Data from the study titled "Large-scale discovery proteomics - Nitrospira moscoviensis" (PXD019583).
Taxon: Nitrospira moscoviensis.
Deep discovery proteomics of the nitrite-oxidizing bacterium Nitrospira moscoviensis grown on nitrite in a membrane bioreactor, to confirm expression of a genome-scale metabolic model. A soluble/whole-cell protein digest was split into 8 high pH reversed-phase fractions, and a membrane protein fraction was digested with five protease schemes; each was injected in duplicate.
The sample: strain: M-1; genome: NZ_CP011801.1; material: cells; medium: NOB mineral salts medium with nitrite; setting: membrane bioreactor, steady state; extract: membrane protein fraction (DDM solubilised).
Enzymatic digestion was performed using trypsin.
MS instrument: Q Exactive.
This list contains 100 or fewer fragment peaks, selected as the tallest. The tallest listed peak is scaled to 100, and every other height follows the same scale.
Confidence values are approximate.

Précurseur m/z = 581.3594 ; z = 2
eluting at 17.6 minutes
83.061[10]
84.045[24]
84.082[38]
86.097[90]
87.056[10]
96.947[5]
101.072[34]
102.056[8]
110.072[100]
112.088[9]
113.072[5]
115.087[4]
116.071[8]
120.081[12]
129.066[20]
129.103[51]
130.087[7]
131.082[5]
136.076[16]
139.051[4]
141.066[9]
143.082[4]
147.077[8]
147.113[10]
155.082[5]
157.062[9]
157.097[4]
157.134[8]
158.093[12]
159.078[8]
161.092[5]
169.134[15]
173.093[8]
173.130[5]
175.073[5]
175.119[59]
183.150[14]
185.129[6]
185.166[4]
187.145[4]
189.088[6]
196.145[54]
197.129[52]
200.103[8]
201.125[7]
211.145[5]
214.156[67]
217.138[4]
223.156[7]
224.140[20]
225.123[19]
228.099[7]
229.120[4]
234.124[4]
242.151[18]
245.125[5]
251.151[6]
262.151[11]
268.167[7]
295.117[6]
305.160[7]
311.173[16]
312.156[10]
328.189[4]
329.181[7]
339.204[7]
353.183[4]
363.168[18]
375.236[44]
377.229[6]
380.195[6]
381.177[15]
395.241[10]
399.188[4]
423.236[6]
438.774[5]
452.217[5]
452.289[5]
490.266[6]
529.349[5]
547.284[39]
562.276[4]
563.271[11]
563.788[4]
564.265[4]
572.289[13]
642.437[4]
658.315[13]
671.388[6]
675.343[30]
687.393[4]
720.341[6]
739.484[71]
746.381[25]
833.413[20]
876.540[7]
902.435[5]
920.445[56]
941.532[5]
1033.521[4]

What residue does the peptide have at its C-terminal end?
Residue: arginine (R).

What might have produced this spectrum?
* ATLHPIQIIR, very high

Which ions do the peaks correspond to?
110.07 -> immonium H, 86.10 -> immonium L/I, 739.48 -> y6, 175.12 -> y1, 101.07 -> immonium Q, 84.05 -> immonium Q-NH3, 158.09 -> y1-NH3, 395.24 -> a4, 112.09 -> immonium R-NH3, 173.09 -> b2, 876.54 -> y7, 339.20 -> PIQ internal, 268.17 -> b3-H2O, 423.24 -> b4, 452.29 -> PIQI internal, 155.08 -> b2-H2O, 438.77 -> y7²⁺, 529.35 -> y4, 642.44 -> y5

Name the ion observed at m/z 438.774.
Peak at m/z 438.774, assigned y7²⁺: the last 7 residues (HPIQIIR), charge 2+.

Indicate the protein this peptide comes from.
Putative Fe-S oxidoreductase (NITMOv2_4340, A0A0K2GIF4), residues 408 to 417.